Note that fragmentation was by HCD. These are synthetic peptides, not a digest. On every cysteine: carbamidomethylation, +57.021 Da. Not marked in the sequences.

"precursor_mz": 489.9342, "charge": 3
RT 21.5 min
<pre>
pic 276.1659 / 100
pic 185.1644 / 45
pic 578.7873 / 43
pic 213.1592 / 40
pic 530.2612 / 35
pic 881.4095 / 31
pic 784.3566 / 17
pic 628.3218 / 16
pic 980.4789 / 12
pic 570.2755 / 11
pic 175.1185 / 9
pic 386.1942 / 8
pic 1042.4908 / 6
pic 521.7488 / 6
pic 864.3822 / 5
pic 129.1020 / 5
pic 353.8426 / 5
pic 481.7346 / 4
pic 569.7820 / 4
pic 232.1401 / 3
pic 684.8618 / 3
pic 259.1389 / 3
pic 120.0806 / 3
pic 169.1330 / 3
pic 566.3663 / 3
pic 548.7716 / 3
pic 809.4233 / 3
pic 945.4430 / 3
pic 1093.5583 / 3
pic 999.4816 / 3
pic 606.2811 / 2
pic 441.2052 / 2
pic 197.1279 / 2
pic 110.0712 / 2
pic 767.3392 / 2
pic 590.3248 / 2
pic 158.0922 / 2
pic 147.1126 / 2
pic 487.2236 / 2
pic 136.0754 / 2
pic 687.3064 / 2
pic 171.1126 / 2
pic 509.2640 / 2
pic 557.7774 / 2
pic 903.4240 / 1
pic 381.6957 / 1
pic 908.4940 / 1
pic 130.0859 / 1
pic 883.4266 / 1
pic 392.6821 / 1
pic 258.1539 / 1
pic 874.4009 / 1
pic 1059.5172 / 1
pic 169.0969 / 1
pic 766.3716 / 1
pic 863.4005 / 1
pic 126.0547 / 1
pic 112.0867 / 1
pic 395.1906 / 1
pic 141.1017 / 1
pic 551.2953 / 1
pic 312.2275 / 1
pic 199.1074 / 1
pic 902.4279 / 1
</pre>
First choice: VLVPPAERSQDTR (confidence 0.99)
Mods: none
Chemical formula: C62H106N20O21
Matched intensity: 74%
Bond coverage: 9 of 12
Measured neutral mass: 1466.781 Da
Interpreted peaks: y1 +R at 175.1185, y2 +T at 276.1659, y5 +SQD at 606.2811, y6^2 +R at 381.6957, y8^2 +AE at 481.7346, y9 +P at 1059.5172, y9^2 at 530.2612, y10^2 +P at 578.7873, y10^3 at 386.1942, y11^2 +V at 628.3218, y12^2 +L at 684.8618, b2 +VL at 213.1592, b3 +V at 312.2275, y1-NH3 at 158.0922, y2-H2O at 258.1539, y2-NH3 at 259.1389, y7-NH3 at 874.4009, y8-NH3 at 945.4430, y9-NH3 at 1042.4908, y9-NH3^2 at 521.7488, y10-H2O^2 at 569.7820, y10-NH3^2 at 570.2755, a2 at 185.1644, int PA-CO at 141.1017, int PA at 169.0969, int VP-CO at 169.1330, int VP at 197.1279, int PPAE at 395.1906, int RSQD at 487.2236, int PPAER at 551.2953, Imm-R-NH3 at 112.0867